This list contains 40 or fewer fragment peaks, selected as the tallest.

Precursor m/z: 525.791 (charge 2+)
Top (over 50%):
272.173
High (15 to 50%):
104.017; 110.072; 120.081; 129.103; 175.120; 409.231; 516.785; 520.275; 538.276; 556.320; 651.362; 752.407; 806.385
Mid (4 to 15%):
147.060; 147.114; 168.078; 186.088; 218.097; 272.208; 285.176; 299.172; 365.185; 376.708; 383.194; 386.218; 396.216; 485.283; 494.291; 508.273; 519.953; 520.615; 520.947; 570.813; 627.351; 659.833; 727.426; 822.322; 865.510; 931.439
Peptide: QGLTLEHPR
Probability: 99%
Close rivals: none found
Intensity explained: 48% | Bonds covered: 7 of 8 | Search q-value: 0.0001 | Protein: 3-hydroxyacyl-CoA dehydrogenase (SAMN02745219_01818, A0A1M6GSR3) | Protein positions: 48-56
Peak identities: Imm-H = 110.072; b2-H2O = 168.078; y1 = 175.120; b2 = 186.088; y2 = 272.173; b3 = 299.172; y6^2 = 376.708; b4-NH3 = 383.194; y3 = 409.231; prec-H2O^2 = 516.785; y4 = 538.276; y5 = 651.362; y6 = 752.407

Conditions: Sample species: Desulfofundulus sp. TPOSR. Proteins were digested with trypsin. Measured on Orbitrap Exploris 480 (HCD).